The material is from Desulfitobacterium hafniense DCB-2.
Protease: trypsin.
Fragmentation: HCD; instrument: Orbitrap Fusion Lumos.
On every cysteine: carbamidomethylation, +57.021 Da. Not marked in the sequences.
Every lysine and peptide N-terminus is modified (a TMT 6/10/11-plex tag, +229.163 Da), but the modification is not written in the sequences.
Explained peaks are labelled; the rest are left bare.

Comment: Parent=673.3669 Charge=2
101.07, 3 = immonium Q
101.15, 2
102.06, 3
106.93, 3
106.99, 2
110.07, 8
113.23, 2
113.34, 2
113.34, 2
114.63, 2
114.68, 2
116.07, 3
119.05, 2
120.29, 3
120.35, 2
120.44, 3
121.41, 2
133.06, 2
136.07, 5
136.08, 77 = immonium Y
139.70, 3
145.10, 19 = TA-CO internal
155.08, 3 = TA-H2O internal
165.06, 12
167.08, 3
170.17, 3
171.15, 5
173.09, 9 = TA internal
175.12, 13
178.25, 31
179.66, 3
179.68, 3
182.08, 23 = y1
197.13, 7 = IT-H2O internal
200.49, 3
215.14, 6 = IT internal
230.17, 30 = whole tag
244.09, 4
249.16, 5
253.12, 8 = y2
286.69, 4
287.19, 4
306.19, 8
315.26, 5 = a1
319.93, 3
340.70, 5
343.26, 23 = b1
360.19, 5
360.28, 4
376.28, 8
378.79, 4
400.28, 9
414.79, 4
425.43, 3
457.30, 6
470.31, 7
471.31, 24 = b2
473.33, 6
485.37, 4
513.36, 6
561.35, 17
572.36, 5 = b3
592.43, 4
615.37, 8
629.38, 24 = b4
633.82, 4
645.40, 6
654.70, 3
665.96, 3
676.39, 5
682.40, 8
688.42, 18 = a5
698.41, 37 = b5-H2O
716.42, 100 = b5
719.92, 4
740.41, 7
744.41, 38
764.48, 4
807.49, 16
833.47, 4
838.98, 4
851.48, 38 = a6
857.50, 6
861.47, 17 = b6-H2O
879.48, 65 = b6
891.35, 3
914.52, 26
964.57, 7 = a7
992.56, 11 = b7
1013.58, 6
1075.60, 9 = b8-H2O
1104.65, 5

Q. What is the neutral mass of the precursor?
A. Computed: 1344.719 Da. Method: (m/z − 1.00728) × 2.

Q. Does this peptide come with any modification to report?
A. Modifications to report: none.

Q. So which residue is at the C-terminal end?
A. Residue: tyrosine (Y).

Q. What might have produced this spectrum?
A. IQTGSYITAY
ID confidence: confident

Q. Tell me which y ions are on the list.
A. y1 and y2.

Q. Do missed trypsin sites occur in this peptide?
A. No, none.